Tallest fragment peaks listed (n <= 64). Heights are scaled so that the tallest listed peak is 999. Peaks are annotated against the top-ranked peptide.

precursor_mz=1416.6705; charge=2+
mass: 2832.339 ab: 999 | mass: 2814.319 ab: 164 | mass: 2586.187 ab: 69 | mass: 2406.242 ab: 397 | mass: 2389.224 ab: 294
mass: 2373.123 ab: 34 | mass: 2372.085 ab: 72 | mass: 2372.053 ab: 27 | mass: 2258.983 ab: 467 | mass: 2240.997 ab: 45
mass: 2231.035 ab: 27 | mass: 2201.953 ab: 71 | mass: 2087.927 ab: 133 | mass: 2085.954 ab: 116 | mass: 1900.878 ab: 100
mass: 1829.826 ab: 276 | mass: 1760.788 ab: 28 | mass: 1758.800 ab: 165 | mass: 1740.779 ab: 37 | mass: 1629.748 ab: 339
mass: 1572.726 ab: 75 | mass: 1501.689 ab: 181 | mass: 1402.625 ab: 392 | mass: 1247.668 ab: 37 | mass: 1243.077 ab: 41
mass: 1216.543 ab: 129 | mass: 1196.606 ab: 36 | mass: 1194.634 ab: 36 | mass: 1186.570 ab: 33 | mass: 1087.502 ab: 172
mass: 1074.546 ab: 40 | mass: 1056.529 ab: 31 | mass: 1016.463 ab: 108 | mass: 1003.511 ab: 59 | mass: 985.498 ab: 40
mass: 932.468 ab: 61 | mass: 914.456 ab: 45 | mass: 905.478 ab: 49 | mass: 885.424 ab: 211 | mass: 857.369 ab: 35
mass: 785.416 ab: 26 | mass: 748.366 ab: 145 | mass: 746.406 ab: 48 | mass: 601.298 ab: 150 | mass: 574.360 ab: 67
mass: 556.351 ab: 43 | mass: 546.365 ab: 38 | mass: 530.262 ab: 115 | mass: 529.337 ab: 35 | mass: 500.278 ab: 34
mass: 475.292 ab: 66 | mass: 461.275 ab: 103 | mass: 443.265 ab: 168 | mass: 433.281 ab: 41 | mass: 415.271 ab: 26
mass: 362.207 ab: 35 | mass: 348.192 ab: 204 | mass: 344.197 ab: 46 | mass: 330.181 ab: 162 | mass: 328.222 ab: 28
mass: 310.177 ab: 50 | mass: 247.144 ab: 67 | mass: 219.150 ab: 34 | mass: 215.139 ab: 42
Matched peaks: precursor (2832.339), y_21 (2258.983), y_11 (1402.625), y_14 (1629.748), y_16 (1829.826), y_7 (885.424), b_3 (348.192), y_12 (1501.689), y_9 (1087.502), b_4-H2O (443.265), y_15 (1758.800), b_3-H2O (330.181), y_5 (601.298), y_6 (748.366), y_10 (1216.543), y_4 (530.262), y_8 (1016.463), b_4 (461.275), y_17 (1900.878), y_13 (1572.726), y_20 (2201.953), y_24 (2586.187), b_2 (247.144), b_5 (574.360), int(FTLL) (475.292), b_9 (932.468), b_10 (1003.511), y_2 (310.177), b_7 (746.406), int(FTL-H2O) (344.197), b_9-H2O (914.456), b_5-H2O (556.351), int(TL) (215.139), a_4 (433.281), y_23++ (1243.077), b_11 (1074.546), b_10-H2O (985.498), a_5 (546.365), y_15-H2O (1740.779), int(FTL) (362.207), a_2 (219.150), b_11-H2O (1056.529), int(TLL) (328.222), y_22 (2372.053), b_8-H2O (785.416)
Putative IDs:
1. VFTLLGDGEAAEGAVWEAMHFAGYYK (99%)
Mods: none | Theoretical neutral mass: 2831.3265 Da | Error: -0.0 ppm | Intensity explained: 78% | Cleavages seen: 21 of 25 | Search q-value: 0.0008 | Protein match: transketolase (NEMVEDRAFT_v1g162417, A7RT86) | Residues: 150-175 | Neutral mass: 2831.326 Da

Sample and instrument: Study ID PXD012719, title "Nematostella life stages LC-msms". Species sampled: Nematostella vectensis. The protease used was trypsin. Run on Q Exactive. Fragment m/z values are singly charged equivalents where a charge could be assigned, and as recorded otherwise.